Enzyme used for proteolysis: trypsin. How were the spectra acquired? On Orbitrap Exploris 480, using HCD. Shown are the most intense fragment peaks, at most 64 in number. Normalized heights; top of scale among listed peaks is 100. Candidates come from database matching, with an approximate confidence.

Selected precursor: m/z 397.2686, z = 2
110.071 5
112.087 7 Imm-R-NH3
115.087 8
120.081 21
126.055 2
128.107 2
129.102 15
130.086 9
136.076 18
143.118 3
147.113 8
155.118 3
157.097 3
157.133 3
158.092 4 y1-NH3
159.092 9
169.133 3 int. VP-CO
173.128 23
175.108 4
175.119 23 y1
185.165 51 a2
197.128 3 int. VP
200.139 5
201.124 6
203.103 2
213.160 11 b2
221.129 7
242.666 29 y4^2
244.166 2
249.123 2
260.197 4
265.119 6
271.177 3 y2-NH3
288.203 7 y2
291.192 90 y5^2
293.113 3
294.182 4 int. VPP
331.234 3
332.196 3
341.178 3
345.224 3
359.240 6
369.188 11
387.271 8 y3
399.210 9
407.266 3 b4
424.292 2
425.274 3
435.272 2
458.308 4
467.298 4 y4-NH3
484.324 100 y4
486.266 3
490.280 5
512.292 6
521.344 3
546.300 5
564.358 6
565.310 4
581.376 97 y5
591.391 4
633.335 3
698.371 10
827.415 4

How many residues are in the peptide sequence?
Residue count: 7.

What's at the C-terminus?
Arginine, written R.

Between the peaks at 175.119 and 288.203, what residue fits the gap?
It works out to 113.084, which fits leucine or isoleucine (L/I) (residue mass 113.084).

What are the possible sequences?
LVPPVLR, 0.99
Probably mixed in: TVYEWLSHR (3+, m/z 397.54): b2 201.124 | y3 399.210 | y4 512.292 | y5 698.371 | y6 827.415